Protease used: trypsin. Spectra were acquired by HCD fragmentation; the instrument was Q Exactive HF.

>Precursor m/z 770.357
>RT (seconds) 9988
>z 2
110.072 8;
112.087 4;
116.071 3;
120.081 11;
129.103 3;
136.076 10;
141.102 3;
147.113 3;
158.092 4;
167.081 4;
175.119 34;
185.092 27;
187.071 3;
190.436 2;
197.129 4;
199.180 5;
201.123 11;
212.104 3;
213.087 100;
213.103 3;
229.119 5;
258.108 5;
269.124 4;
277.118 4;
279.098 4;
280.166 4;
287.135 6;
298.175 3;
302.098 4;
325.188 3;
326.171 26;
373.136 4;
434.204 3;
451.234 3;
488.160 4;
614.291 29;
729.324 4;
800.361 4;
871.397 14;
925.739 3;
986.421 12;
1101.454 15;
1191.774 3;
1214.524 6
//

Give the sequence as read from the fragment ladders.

The uncharged mass of the precursor at m/z 770.357 (2+) is 1538.699 Da.

y series from the C-terminal end, starting value H2O + H+ (19.018):
y1 175.119: +156.101 = R
y3 451.234: +276.115 = tentatively E + F, order unknown
y4 614.291: +163.057 = Y
y5 729.324: +115.033 = D
y6 800.361: +71.037 = A
y7 871.397: +71.036 = A
y8 986.421: +115.024 = D
y9 1101.454: +115.033 = D
y10 1214.524: +113.070 = L/I
From the end of the y ladder to the whole peptide (MH+): 325.18 = a stretch that the mass alone does not identify

b ladder from the N-terminus, baseline proton = 1.007:
b2 213.087: +212.080 = tentatively D + P, order unknown
b3 326.171: +113.084 = L/I

Partial sequence: {212.080}LLDDAADY{276.115}R. Leu and Ile weigh the same, so both are written L.

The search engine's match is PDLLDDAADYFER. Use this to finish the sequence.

The gap of 212.080 is PD, calculated 212.080.
The gap of 276.115 is FE, calculated 276.111.
Its calculated mass is 1538.689 Da, and the precursor gives 1538.699.

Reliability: confident
Matched peaks:
175.119	y1
451.234	y3
614.291	y4
729.324	y5
800.361	y6
871.397	y7
986.421	y8
1101.454	y9
1214.524	y10
213.087	b2
326.171	b3
158.092	y1-NH3
287.135	y2-NH3
434.204	y3-NH3
185.092	a2
298.175	a3
187.071	internal DA
201.123	internal DL-CO
229.119	internal DL
258.108	internal DAA
277.118	internal FE
279.098	internal DY
302.098	internal DDA
373.136	internal DDAA
112.087	R-NH3 immonium
120.081	F immonium
136.076	Y immonium